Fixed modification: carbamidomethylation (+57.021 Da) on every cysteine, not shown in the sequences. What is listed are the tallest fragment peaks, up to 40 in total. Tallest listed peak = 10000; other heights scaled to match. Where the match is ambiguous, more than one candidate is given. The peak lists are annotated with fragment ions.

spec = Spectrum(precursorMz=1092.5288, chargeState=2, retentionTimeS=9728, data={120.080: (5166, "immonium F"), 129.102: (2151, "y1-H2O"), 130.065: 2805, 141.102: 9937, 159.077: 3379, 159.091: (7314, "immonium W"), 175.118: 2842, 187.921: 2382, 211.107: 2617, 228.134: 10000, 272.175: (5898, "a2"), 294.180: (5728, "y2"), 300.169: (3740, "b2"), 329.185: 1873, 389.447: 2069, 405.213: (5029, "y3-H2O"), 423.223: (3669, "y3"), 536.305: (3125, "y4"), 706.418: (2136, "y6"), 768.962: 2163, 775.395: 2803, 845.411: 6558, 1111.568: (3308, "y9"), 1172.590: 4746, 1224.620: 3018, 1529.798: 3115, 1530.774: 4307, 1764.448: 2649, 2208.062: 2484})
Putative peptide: LWTGEDGNSLFEEGIIEFK (high)
PTMs: none
Monoisotopic mass: 2183.0423 Da
Cleavages seen: 6 of 18
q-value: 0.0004
Protein's organism: Proteus mirabilis
Neutral mass: 2183.043 Da
Order not fixed by the main ion series: L1-W2, T3-L10, F11-E13, G14-I15, F18-K19

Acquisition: Organisms in this study: Candida albicans and Proteus mirabilis HI4320. Sample conditions: strain: HI4320; medium: KBM cell culture medium; treatment: none (unconditioned medium); time: 5 h. Protease used: trypsin. Mass spectrometer used: Q Exactive HF.